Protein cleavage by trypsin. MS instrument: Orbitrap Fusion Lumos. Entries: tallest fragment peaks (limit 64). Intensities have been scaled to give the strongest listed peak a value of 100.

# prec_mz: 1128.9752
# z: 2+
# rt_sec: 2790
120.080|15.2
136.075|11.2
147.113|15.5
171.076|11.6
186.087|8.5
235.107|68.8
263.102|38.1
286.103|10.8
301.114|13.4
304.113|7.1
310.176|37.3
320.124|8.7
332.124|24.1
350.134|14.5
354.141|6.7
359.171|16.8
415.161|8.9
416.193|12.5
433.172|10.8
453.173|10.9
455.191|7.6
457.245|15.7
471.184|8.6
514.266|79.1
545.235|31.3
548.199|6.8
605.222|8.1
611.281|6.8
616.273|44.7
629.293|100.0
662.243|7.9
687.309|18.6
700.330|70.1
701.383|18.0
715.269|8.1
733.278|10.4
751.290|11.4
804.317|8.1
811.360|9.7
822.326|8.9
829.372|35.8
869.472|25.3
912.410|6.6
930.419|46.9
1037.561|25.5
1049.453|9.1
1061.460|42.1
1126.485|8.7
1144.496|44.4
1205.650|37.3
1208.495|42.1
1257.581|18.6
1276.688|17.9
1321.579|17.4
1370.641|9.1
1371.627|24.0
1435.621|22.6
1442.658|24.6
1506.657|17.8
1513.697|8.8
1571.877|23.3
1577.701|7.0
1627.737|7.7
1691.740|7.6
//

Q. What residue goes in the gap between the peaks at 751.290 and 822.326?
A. The step is 71.036; alanine (A) has residue mass 71.037 and matches it.

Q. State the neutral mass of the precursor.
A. Mass (neutral) 2255.936 Da, computed as (m/z − 1.00728) × 2.

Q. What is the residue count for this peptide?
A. Number of residues: 21.

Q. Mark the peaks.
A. y1 (147.113); y2 (310.176); y3 (457.245); y4 (514.266); y5 (629.293); y6 (700.330); y7 (829.372); y8 (930.419); y9 (1061.460); y10 (1208.495); y11 (1321.579); y12 (1435.621); y13 (1506.657); y14 (1577.701); y16 (1691.740); b2 (263.102); b3 (350.134); b8 (751.290); b9 (822.326); b11 (1049.453); y7-H2O (811.360); y8-H2O (912.410); y10-CH4SO (1144.496); y11-CH4SO (1257.581); y12-CH4SO (1371.627); y13-CH4SO (1442.658); y14-CH4SO (1513.697); y16-CH4SO (1627.737); b3-H2O (332.124); b4-H2O (433.172); b5-H2O (548.199); b6-H2O (605.222); b7-H2O (662.243); b8-H2O (733.278); b9-H2O (804.317); a2 (235.107); int(AN) (186.087); int(STD-H2O) (286.103); int(DGGA) (301.114); int(STD) (304.113); int(N[Deamidated]GF) (320.124); immonium F (120.080); immonium Y (136.075)

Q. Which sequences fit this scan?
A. {"DFSTDGGAANIM[Oxidation]MTEAN[Deamidated]GFYK": "almost certain"}

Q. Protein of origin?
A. DUF5115 domain-containing protein (CTM46_03485, A0A2D3LJ80), residues 331 to 351 (shared; other genes: 8).